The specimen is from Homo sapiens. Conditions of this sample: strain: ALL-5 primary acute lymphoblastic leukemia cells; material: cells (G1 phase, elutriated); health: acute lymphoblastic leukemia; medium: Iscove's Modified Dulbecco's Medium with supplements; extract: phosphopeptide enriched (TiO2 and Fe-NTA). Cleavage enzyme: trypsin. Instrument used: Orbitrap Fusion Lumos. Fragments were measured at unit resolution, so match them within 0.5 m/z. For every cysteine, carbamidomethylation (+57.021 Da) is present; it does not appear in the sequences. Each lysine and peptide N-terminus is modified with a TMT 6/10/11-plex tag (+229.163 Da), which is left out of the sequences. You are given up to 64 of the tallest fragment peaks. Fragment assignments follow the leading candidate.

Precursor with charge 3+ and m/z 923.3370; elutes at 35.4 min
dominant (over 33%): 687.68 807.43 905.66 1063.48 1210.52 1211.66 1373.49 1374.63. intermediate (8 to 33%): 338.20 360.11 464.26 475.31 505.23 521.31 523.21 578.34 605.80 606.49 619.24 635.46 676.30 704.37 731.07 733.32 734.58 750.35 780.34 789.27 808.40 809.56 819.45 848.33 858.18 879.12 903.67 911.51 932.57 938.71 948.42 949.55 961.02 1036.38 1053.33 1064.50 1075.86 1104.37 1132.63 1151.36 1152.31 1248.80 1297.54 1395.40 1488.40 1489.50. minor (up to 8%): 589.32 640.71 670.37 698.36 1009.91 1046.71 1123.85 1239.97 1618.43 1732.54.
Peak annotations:
338.20  y2
464.26  y4-H3PO4
475.31  b3
505.23  y3
521.31  y5-H3PO4
578.34  y6-H3PO4
589.32  b4
605.80  b9++
619.24  y5
640.71  y12++
676.30  y6
698.36  y13++
704.37  b5
731.07  y14-H3PO4++
733.32  y7
750.35  y8-H3PO4
807.43  y9-H3PO4
808.40  y9-H3PO4 13C
809.56  b12++
819.45  b6
848.33  y8
932.57  b14++
948.42  b7
949.55  b7 13C
961.02  b15++
1036.38  y10
1063.48  b8
1064.50  b8 13C
1075.86  b18++
1104.37  b19++
1132.63  b20++
1151.36  y11
1152.31  y11 13C
1210.52  b9
1211.66  b9 13C
1248.80  b22-H3PO4++
1297.54  b22++ or y13-H3PO4
1373.49  b10
1374.63  b10 13C
1395.40  y13
1732.54  b13
Suggested sequence: GGMNDDEDFYDEDMGDGGGGS[Phospho]YR (prob. 0.99)
Error: +0.1 ppm; Explained intensity: 65%; Backbone bonds with an ion: 19 of 22; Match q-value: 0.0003; From protein: Zinc finger CCCH domain-containing protein 4 (ZC3H4, Q9UPT8); Organism: Homo sapiens; Order not fixed by the main ion series: G1-M3, Y22-R23